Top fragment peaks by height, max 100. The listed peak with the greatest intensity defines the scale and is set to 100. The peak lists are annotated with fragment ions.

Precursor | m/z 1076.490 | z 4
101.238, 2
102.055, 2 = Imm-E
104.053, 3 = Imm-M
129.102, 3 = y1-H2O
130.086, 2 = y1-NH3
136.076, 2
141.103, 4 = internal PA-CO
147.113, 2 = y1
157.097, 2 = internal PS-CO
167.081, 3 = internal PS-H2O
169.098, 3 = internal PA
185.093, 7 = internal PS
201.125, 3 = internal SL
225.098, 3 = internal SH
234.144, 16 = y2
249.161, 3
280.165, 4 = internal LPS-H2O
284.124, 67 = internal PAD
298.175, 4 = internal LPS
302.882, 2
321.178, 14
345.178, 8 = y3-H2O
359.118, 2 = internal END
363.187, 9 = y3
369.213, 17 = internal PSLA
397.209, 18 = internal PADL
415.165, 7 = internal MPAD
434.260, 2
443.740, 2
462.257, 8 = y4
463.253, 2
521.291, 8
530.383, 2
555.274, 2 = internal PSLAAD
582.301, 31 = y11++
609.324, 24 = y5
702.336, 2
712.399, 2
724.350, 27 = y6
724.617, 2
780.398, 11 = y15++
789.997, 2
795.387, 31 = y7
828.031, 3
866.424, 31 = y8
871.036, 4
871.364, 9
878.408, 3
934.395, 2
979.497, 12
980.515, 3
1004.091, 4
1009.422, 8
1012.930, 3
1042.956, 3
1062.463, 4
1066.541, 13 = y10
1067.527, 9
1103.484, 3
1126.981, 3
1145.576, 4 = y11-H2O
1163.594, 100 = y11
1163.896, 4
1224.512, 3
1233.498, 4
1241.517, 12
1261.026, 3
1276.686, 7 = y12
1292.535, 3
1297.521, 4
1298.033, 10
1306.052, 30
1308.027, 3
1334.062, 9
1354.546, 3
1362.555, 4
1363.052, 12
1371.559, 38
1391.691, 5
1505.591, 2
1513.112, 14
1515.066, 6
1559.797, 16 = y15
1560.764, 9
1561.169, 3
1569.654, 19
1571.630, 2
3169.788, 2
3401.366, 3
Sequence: [+42.0106]-EC[+57.0215]C[+57.0215]EKPLLEKSHC[+57.0215]IAEVENDEMPADLPSLAADFVESK
Certainty: very likely, 90%
Share of listed intensity explained: 60%; Protein match: Albumin (ALB, P02768); Measured neutral mass: 4301.931 Da

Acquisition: The sample comes from Homo sapiens. enzyme=trypsin. These are HCD spectra.